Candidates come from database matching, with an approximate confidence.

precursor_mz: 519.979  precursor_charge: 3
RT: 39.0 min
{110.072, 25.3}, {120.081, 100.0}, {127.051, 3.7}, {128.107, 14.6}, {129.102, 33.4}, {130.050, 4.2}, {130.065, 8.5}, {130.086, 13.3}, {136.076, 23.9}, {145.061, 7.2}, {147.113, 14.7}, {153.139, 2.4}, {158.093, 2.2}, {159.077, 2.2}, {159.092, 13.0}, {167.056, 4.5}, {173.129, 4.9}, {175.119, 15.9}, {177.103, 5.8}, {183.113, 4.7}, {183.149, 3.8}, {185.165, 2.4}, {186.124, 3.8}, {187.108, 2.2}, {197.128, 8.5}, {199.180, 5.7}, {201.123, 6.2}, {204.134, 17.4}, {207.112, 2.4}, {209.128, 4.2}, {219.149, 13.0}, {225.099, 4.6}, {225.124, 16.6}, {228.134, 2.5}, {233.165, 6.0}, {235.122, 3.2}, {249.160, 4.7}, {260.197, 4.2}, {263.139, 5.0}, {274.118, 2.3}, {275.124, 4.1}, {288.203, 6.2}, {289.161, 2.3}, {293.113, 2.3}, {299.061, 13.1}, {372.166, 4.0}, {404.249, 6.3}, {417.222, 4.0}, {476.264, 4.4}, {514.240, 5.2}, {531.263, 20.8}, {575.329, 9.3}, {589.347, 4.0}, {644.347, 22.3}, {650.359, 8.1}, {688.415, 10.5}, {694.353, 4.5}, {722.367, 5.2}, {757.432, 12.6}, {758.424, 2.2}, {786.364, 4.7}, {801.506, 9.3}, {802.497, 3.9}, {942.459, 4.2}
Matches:
#1 VPHLQILILNQNR | secure
Molecular formula: C70H120N22O18 | Theoretical neutral mass: 1556.9151 Da | Cleavages seen: 9 of 12 | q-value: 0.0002 | Protein match: Toll-like receptor 5 (TLR5, O60602) | Stretches of unproven order: V1-P2, H3-Q5
Matched peaks: y1 = 175.119, y2 = 289.161, y3 = 417.222, y4 = 531.263, y5 = 644.347, y6 = 757.432, b2 = 197.128, b5 = 575.329, b6 = 688.415, y1-NH3 = 158.093, y4-NH3 = 514.240, internal PHLQ = 476.264, internal PHLQI = 589.347, imm. H = 110.072

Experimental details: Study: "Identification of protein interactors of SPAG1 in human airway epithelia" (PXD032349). Source organism: Homo sapiens. Proteins were cut into peptides with trypsin. The instrument was Q Exactive HF, and the fragmentation method was HCD.